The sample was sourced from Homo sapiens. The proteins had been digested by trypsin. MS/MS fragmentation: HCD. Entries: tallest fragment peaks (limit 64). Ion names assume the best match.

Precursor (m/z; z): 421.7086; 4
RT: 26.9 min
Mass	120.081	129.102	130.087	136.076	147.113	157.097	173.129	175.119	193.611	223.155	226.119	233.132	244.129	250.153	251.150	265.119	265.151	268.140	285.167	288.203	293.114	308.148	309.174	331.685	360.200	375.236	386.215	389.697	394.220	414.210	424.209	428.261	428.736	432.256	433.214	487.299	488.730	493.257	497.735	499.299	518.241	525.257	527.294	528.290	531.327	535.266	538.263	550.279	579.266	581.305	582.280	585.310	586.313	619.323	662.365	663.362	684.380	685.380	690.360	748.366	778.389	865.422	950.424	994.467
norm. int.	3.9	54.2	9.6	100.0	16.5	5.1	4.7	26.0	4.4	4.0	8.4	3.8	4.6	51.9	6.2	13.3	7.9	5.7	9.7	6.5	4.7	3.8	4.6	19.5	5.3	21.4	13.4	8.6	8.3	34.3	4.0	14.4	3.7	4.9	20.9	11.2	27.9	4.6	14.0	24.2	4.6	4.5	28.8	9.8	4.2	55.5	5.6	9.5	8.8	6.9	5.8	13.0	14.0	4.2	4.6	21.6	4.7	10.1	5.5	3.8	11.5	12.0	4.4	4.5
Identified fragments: 175.119: y1, 288.203: y2, 375.236: y3, 535.266: y4, 268.140: y4 2+, 663.362: y5, 778.389: y6, 389.697: y6 2+, 865.422: y7, 433.214: y7 2+, 994.467: y8, 497.735: y8 2+, 579.266: y9 2+, 424.209: y10 3+, 538.263: y13 3+, 285.167: b3, 414.210: b4, 527.294: b5, 690.360: b6, 518.241: y4-NH3, 488.730: y8-H2O 2+, 386.215: a4, 499.299: a5, 662.365: a6, 244.129: internal DK, 265.119: internal YE-CO, 293.114: internal YE, 136.076: imm(Y)
Suggested sequence: AGREIYESDKC(cam)SIR (near certain)
Modifications: carbamidomethylation on C11 | Elemental formula: C69H114N22O25S | Intensity explained: 59% | Source protein: Titin (TTN, Q8WZ42) | Protein's organism: Homo sapiens | Order not shown by the fragments: G2-R3